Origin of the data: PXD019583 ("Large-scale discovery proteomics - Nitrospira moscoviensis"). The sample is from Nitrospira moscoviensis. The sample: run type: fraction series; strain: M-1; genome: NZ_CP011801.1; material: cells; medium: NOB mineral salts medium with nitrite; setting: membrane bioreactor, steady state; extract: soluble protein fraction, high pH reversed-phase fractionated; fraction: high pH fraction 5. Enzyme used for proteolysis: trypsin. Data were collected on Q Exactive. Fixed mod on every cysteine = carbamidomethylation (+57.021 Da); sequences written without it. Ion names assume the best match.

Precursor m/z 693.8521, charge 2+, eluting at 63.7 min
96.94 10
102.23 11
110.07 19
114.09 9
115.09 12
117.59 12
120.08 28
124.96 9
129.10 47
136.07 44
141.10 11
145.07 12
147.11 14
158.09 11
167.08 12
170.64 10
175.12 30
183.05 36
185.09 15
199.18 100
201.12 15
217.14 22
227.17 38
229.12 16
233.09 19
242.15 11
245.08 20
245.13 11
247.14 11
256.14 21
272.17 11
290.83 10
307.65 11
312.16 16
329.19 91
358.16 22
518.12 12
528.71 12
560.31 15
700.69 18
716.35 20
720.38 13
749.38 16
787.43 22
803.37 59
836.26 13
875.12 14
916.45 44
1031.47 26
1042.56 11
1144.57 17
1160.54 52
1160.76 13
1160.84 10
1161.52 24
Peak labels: 175.12 y1 +R, 329.19 y3 +PG, 716.35 y6 +CNL, 803.37 y7 +S, 916.45 y8 +L, 1160.54 y10 +ED, 227.17 b2 +LL, 158.09 y1-NH3, 312.16 y3-NH3, 199.18 a2, 358.16 int LED
First choice: LLEDLSCNLPGR, 99%
Share of listed intensity explained: 40% | Backbone bonds with an ion: 6 of 11 | Species: Nitrospira moscoviensis | Observed mass: 1385.690 Da | Order taken from the database: E3-D4, C7-L9, P10-G11